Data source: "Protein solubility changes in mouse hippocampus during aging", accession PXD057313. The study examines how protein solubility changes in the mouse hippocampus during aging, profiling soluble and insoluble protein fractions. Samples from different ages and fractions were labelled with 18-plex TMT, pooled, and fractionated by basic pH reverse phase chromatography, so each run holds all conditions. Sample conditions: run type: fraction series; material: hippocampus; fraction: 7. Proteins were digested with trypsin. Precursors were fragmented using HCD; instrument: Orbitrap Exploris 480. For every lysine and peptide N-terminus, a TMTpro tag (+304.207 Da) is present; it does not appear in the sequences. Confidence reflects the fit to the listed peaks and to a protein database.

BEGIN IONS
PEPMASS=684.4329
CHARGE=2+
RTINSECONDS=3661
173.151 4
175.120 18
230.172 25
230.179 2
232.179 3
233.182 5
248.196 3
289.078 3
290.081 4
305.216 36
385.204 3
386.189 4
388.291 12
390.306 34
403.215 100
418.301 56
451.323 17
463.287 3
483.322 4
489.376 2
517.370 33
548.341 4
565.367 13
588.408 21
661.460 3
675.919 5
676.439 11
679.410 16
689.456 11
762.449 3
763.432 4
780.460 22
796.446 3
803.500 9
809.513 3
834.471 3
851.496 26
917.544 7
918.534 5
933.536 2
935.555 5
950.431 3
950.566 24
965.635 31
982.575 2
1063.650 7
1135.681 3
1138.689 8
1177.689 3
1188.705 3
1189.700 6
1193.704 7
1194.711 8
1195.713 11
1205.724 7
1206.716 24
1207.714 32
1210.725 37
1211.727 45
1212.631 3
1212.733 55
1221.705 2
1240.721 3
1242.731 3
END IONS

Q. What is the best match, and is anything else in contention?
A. IVATNNK
Match probability: 0.99

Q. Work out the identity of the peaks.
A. cleaved tag (305.216); a1 (390.306); b1 (418.301); y1 (451.323); a2 (489.376); b2 (517.370); y2-NH3 (548.341); y2 (565.367); b3 (588.408); a4 (661.460); parent-NH3 2+ (675.919); y3 (679.410); b4 (689.456); y4-H2O (762.449); y4-NH3 (763.432); y4 (780.460); b5 (803.500); y5-NH3 (834.471); y5 (851.496); b6 (917.544); y6-NH3 (933.536); y6 (950.566)

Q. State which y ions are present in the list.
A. y1, y2, y3, y4, y5 and y6.